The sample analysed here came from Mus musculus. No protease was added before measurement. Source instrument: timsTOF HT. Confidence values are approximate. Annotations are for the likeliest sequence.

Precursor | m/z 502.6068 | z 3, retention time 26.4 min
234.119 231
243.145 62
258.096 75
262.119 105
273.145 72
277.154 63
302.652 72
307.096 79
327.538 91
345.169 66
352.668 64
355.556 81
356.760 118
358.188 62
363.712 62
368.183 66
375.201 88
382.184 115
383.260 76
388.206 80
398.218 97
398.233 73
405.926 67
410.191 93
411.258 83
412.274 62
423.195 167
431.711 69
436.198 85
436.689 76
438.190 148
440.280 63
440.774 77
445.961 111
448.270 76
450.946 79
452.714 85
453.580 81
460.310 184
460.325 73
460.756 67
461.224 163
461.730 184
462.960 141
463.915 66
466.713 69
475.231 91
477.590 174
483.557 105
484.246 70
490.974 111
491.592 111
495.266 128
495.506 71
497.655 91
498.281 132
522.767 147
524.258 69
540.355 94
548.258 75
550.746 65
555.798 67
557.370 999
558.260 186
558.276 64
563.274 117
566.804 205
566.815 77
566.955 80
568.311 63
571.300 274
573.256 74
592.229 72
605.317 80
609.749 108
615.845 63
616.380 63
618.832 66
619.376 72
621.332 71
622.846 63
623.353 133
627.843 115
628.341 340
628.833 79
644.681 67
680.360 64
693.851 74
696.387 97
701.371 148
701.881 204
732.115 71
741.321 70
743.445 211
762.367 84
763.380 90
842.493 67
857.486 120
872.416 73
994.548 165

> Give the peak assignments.
557.370,y5
234.119,a2
743.445,y6
558.260,b9-H2O 2+
460.310,y4
994.548,y8
438.190,internal HNW
857.486,y7
382.184,b6 2+
262.119,b2
398.218,internal FIH
696.387,y11 2+
475.231,b7 2+
375.201,b3
411.258,internal PSLL
388.206,internal IHH
466.713,b7-NH3 2+
680.360,b11 2+
622.846,y10 2+
363.712,y6-NH3 2+

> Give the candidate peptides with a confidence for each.
NFIHHNWPSLLK
Estimated probability: 0.99
Alternative assignments: none in contention